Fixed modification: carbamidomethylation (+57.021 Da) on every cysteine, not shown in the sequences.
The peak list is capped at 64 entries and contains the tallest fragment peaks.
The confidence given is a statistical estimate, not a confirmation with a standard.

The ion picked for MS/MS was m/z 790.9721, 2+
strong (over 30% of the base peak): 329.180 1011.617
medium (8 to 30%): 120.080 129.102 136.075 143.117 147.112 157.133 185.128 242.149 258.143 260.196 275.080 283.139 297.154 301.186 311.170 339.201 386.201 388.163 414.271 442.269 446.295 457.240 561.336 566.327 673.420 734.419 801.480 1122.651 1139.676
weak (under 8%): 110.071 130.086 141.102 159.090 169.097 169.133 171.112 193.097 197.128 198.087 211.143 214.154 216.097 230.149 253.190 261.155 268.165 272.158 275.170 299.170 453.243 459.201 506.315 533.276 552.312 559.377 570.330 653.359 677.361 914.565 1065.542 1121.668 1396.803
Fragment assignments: y1 at 147.11, y2 at 260.20, y4 at 446.30, y5 at 559.38, y6 at 673.42, y7 at 801.48, y8 at 914.57, y9 at 1011.62, y9 2+ at 506.32, y10 at 1139.68, y13 at 1396.80, y14 2+ at 734.42, b2 at 185.13, b3 at 272.16, b4 at 329.18, b5 at 442.27, b6 at 570.33, y1-H2O at 129.10, y1-NH3 at 130.09, y10-H2O at 1121.67, y10-NH3 at 1122.65, y10-H2O 2+ at 561.34, b4-H2O at 311.17, b6-H2O at 552.31, a2 at 157.13, a4 at 301.19, a5 at 414.27, int GI-CO at 143.12, int GI at 171.11, int ASG-H2O at 198.09, int PL at 211.14, int IQ-CO at 214.15, int ASG at 216.10, int IQ at 242.15, int SGI at 258.14, int GIQ at 299.17, int IQP at 339.20, int SGIQ at 386.20, int PLQN at 453.24, int PLQNL at 566.33, int PLQNLS at 653.36
Top hit: IASGIQPLQNLSVLK
Est. probability: 99%
Other possibilities: -
Elemental formula: C71H125N19O21
Calculated monoisotopic mass: 1579.9297 Da
Precursor mass error: -0.1 ppm
Cleavages seen: 13 of 14
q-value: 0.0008
Observed mass: 1579.930 Da
Cleavage: one end was not made by the enzyme
Order not fixed by the main ion series: S12-V13

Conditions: Sample details: material: liver. For digestion, trypsin was used. Fragmentation = HCD.